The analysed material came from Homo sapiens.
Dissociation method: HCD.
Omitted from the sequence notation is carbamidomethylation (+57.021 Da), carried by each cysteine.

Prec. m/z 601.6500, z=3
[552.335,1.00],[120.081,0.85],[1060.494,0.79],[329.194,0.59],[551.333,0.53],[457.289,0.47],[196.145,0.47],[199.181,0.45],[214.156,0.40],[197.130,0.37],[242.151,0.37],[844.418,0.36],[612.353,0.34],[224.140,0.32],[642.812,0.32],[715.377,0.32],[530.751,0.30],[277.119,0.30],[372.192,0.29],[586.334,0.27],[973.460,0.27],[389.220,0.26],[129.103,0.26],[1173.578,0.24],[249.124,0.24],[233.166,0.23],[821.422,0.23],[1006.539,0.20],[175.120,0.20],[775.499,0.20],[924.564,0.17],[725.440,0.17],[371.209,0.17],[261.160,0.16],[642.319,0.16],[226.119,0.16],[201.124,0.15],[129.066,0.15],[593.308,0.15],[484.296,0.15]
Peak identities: 175.120 = y1 +R, 329.194 = y3 +GP, 457.289 = y4 +K, 586.334 = y5 +E, 715.377 = y6 +E, 844.418 = y7 +E, 973.460 = y8 +E, 1060.494 = y9 +S, 530.751 = y9 2+, 1173.578 = y10 +I, 242.151 = b2 +QL, 389.220 = b3 +F, 642.319 = y11-H2O 2+, 642.812 = y11-NH3 2+, 224.140 = b2-H2O, 371.209 = b3-H2O, 372.192 = b3-NH3, 484.296 = b4-H2O, 612.353 = b5-H2O, 725.440 = b6-H2O, 214.156 = a2, 201.124 = internal IS, 233.166 = internal LF-CO, 261.160 = internal LF, 120.081 = immonium F
Proposed peptide: QLFLQISEEEEKGPR
How sure: almost certain
Not ruled out: none
Modifications: none
Calculated mass: 1801.9210 Da
Share of listed intensity explained: 63%
Source protein: Prosaposin receptor GPR37 (GPR37, O15354)
Protein's organism: Homo sapiens
Observed mass: 1801.928 Da